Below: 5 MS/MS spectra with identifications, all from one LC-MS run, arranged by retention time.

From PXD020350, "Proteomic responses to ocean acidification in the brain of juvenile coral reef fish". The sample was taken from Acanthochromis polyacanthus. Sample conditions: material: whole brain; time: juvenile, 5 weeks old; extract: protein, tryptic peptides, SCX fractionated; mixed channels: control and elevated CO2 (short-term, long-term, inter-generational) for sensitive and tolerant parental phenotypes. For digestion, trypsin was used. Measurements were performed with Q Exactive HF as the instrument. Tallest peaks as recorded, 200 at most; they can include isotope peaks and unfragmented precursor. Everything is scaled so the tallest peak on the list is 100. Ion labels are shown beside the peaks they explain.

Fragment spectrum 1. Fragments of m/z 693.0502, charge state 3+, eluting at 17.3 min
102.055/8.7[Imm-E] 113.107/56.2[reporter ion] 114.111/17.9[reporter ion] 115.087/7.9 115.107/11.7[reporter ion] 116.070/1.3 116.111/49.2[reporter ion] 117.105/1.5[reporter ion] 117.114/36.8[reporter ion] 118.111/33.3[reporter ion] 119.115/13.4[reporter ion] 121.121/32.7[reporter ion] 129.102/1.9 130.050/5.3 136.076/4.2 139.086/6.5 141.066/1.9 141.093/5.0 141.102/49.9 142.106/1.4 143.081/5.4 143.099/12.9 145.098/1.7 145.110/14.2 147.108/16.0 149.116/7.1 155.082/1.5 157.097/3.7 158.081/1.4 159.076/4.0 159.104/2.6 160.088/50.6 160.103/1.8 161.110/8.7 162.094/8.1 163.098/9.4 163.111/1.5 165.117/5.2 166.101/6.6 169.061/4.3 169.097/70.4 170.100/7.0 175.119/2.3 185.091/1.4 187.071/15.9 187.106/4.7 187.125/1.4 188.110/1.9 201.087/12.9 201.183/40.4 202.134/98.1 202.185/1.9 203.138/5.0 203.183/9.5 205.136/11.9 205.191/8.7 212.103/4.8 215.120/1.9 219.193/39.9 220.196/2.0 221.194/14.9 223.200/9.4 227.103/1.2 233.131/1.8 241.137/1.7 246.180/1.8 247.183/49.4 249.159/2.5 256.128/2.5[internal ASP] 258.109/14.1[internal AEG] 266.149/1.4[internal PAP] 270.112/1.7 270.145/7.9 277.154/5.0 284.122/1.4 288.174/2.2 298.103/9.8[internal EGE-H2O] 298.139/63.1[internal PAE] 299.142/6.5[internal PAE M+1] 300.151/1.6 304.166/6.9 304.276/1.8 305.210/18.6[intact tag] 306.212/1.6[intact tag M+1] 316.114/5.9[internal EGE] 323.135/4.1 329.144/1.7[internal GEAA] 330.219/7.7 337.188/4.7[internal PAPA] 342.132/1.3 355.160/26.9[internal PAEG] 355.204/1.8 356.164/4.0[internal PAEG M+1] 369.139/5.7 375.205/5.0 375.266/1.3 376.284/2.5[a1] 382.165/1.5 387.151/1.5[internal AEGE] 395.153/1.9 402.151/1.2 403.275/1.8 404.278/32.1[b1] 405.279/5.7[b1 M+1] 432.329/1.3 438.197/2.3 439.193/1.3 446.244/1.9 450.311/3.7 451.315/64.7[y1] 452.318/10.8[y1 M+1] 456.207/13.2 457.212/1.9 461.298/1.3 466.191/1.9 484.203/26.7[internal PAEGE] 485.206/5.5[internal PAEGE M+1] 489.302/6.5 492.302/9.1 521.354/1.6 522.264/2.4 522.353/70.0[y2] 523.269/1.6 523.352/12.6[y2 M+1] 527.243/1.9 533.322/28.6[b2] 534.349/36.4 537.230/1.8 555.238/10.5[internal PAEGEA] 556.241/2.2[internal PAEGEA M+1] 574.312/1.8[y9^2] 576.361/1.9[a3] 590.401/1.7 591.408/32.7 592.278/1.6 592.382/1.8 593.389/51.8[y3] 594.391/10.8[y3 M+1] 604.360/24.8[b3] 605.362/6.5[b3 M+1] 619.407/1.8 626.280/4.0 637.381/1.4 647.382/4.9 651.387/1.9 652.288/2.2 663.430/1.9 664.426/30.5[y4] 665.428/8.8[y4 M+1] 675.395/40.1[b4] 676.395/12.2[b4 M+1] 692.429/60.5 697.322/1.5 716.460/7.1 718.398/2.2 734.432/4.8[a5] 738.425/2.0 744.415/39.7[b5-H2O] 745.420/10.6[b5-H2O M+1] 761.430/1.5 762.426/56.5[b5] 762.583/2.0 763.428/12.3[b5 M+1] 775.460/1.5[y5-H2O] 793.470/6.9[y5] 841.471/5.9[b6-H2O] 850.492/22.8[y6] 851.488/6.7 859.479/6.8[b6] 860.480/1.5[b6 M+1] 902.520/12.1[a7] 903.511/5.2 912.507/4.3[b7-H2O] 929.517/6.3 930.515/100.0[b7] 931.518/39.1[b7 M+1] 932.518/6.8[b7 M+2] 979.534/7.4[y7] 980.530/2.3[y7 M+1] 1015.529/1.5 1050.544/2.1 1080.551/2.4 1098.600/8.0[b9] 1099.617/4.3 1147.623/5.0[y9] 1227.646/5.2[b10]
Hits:
1) (itraq8)-VEAASPAPAEGEAAAK(itraq8) (confident, 99%)
Mass error: -1.2 ppm; Matched intensity: 56%; Backbone bonds with an ion: 14 of 15; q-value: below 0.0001; Organism: Acanthochromis polyacanthus; Residues whose order the peaks leave open: P8-A9

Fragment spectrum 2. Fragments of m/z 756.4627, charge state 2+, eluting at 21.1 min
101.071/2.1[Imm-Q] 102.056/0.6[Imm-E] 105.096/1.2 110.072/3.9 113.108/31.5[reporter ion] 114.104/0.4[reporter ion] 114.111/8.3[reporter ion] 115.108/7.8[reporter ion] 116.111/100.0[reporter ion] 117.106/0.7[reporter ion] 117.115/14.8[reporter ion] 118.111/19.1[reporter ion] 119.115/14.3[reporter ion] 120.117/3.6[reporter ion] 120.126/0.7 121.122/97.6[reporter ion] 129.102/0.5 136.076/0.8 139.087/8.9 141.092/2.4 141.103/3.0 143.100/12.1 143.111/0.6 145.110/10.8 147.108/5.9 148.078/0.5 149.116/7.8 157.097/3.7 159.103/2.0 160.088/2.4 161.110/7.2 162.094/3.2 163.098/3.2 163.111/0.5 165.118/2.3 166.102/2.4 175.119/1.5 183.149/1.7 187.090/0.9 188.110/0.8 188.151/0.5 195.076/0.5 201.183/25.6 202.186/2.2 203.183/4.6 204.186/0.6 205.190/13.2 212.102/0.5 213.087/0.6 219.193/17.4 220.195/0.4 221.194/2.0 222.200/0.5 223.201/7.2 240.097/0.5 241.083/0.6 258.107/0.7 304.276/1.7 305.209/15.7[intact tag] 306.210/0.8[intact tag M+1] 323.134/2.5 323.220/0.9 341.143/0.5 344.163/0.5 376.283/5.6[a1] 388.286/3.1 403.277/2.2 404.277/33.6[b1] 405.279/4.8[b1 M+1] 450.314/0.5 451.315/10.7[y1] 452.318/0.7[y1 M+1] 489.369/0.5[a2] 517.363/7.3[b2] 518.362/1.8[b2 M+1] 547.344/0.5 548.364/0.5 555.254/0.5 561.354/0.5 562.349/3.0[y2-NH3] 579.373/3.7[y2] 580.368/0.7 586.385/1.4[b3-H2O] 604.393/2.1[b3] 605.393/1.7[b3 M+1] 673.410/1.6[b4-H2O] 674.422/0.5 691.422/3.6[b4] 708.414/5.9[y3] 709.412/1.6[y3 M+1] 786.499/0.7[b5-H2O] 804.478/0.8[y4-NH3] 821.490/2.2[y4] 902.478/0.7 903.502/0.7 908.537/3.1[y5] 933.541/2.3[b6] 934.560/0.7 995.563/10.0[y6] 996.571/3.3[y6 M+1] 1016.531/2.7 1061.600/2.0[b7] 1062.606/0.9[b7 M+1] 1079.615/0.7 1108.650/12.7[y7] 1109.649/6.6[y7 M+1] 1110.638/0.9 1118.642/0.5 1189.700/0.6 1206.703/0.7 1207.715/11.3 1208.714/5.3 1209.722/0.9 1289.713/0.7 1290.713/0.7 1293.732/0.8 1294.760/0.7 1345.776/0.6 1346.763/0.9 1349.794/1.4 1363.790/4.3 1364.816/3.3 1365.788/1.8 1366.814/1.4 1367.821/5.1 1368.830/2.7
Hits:
1) (itraq8)-VISSIEQK(itraq8) (confident, 99%)
Mass error: -4.7 ppm; Matched intensity: 66%; Backbone bonds with an ion: 7 of 7; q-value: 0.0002; Residues whose order the peaks leave open: none

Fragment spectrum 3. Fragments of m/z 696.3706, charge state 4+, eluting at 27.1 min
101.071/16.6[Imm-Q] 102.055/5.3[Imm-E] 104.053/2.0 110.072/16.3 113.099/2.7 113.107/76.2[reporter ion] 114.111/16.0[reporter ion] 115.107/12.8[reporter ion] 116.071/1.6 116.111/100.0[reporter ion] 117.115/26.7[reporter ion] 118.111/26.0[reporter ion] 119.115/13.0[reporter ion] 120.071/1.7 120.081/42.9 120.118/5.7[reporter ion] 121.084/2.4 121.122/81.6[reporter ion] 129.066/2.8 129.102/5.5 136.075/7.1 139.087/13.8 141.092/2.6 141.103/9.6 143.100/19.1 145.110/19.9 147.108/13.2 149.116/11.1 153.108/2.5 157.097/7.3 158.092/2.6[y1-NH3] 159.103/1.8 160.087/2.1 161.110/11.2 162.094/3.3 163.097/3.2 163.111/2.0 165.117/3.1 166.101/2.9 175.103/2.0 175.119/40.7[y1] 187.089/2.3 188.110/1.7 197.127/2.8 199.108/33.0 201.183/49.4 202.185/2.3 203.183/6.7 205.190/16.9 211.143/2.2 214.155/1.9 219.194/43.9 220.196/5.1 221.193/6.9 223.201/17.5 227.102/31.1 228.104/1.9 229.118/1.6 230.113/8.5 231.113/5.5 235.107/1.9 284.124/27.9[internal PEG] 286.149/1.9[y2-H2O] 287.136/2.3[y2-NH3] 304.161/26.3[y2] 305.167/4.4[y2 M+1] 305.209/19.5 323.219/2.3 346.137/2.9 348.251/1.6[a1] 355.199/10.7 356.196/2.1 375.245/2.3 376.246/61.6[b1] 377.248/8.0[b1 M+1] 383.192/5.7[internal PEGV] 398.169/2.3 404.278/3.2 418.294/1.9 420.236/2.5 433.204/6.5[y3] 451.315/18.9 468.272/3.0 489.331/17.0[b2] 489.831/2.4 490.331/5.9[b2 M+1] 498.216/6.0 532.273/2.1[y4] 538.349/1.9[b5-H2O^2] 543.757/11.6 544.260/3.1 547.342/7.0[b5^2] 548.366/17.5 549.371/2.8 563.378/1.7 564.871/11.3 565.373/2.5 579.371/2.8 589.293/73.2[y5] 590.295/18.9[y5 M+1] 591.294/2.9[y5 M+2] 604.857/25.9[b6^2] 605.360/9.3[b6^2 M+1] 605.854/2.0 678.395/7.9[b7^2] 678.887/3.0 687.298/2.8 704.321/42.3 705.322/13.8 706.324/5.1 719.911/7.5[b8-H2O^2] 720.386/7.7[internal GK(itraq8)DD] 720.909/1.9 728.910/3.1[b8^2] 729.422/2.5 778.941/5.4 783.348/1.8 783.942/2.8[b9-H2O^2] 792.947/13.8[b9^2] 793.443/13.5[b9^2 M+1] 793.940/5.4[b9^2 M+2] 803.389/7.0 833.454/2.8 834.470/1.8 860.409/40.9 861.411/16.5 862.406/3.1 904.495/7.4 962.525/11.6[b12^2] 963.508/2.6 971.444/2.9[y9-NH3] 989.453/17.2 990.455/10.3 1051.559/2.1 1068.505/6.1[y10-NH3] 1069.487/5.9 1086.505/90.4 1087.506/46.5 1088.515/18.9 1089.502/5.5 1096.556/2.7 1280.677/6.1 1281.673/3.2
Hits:
1) (itraq8)-AIGK(itraq8)DDFTQIPEGVNGVEER (fairly confident, 90%)
Mass error: -8.1 ppm; Matched intensity: 46%; Backbone bonds with an ion: 13 of 19; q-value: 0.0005; Organism: Acanthochromis polyacanthus; Residues whose order the peaks leave open: G3-D5, I10-E12, G13-N15

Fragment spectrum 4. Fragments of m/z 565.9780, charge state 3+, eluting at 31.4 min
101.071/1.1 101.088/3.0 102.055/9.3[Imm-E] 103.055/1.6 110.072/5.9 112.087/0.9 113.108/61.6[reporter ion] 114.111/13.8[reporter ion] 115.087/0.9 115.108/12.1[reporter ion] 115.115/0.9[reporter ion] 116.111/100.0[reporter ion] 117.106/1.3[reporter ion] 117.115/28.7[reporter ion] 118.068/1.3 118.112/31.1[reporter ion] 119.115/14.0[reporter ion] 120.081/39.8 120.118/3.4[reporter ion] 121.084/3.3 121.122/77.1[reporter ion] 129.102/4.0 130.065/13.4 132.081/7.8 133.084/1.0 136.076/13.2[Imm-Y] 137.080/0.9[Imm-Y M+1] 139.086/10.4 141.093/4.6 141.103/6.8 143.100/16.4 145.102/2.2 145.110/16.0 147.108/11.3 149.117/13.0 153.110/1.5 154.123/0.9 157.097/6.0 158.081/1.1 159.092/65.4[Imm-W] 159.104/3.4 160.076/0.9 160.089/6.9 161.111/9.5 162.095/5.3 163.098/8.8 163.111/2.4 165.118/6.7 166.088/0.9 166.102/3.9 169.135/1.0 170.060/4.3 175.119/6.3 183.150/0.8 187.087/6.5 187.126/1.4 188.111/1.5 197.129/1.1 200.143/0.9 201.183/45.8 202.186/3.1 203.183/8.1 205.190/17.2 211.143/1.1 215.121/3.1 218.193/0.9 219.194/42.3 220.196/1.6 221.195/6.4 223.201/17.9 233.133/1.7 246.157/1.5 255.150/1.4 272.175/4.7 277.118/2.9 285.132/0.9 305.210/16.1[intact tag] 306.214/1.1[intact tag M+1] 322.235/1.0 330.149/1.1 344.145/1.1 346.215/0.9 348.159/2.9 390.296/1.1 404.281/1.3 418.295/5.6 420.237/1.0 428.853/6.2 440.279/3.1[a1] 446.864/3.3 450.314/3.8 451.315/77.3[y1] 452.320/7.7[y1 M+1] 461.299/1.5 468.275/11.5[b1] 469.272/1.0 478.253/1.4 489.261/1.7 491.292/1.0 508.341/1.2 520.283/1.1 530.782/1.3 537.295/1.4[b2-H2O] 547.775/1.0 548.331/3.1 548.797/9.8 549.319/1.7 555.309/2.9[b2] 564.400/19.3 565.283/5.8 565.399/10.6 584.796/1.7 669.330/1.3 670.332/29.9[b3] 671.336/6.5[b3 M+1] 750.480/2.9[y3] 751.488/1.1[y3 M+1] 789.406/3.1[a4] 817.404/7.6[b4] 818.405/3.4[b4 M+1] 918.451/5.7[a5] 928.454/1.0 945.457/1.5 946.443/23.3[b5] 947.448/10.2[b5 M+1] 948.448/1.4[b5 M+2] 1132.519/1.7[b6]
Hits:
1) (itraq8)-YSDFEWLK(itraq8) (confident, 99%)
Mass error: -0.4 ppm; Matched intensity: 56%; Backbone bonds with an ion: 7 of 7; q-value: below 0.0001; Organism: Acanthochromis polyacanthus; Residues whose order the peaks leave open: none

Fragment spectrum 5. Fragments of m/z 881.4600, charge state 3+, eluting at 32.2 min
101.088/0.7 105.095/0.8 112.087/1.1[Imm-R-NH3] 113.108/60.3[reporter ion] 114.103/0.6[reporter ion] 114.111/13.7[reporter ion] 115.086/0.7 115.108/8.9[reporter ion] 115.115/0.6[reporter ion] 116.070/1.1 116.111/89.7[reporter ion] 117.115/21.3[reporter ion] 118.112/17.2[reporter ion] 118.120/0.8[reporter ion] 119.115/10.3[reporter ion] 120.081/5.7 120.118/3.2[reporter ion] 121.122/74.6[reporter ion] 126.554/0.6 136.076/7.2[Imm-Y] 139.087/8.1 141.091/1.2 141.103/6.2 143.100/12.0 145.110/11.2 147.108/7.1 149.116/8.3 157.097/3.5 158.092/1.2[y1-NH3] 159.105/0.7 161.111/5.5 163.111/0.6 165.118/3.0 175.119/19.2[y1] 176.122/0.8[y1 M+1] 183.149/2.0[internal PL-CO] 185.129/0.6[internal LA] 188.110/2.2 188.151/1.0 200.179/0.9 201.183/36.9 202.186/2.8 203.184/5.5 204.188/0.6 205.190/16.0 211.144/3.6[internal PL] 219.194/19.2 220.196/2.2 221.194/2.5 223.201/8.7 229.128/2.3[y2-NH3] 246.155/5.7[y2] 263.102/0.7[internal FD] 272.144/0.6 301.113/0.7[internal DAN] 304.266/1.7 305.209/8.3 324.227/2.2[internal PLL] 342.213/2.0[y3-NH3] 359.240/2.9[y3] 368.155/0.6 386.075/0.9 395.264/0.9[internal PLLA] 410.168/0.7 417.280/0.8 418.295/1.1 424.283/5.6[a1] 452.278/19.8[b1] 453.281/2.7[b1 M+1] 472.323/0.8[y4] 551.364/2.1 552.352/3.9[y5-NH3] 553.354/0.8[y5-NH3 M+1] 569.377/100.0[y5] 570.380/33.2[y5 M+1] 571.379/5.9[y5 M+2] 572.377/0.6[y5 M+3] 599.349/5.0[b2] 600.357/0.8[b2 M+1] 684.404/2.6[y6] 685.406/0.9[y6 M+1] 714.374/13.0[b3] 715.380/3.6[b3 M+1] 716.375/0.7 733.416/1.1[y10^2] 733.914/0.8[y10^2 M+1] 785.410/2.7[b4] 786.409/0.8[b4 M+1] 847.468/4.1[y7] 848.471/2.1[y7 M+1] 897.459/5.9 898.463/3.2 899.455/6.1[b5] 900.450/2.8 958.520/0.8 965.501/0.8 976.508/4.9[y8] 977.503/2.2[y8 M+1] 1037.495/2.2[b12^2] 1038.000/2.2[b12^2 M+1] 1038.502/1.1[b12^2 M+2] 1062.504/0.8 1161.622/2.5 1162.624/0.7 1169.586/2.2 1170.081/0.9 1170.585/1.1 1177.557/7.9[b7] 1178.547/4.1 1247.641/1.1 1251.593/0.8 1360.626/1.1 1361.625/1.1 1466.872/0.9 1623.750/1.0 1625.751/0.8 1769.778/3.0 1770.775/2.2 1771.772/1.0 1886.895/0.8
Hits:
1) (itraq8)-FFDANYDGK(itraq8)EYDPLLAR (confident, 99%)
Mass error: -2.1 ppm; Matched intensity: 72%; Backbone bonds with an ion: 14 of 16; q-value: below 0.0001; Organism: Acanthochromis polyacanthus; Residues whose order the peaks leave open: Y6-D7, G8-K9